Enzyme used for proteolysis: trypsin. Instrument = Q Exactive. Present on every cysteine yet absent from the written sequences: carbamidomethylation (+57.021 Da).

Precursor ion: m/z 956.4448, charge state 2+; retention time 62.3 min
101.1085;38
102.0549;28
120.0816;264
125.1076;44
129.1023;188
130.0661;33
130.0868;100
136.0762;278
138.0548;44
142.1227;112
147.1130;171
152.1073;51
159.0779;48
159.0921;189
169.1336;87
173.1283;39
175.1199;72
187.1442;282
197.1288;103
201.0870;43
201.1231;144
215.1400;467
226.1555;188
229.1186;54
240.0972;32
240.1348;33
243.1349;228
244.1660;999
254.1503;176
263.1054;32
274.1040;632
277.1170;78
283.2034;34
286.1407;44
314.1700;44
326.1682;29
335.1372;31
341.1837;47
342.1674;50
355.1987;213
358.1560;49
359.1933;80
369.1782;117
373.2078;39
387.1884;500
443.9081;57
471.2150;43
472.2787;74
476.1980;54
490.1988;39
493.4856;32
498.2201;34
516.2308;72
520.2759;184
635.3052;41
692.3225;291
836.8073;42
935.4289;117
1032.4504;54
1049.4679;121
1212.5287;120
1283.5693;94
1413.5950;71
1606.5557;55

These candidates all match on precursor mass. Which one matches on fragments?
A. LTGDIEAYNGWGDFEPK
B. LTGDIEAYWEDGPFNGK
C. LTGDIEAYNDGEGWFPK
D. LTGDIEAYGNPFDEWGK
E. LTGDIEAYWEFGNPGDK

The answer is LTGDIEAYNGWGDFEPK, option A.

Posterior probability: 0.98
Ions assigned: y1 = 147.1130; y2 = 244.1660; y3 = 373.2078; y4 = 520.2759; y5 = 635.3052; y6 = 692.3225; y8 = 935.4289; y9 = 1049.4679; y10 = 1212.5287; y11 = 1283.5693; b2 = 215.1400; b4 = 387.1884; y1-H2O = 129.1023; y1-NH3 = 130.0868; y2-H2O = 226.1555; y3-H2O = 355.1987; y9-NH3 = 1032.4504; y9-H2O 2+ = 516.2308; b2-H2O = 197.1288; b3-H2O = 254.1503; b4-H2O = 369.1782; a2 = 187.1442; a4 = 359.1933; int. TG = 159.0779; int. EA = 201.0870; int. DI-CO = 201.1231; int. DI = 229.1186; int. IE = 243.1349; int. DF = 263.1054; int. TGD = 274.1040; int. FE = 277.1170; int. GDI = 286.1407; int. IEA = 314.1700; int. YNG = 335.1372; K immonium = 101.1085; E immonium = 102.0549; F immonium = 120.0816; Y immonium = 136.0762; W immonium = 159.0921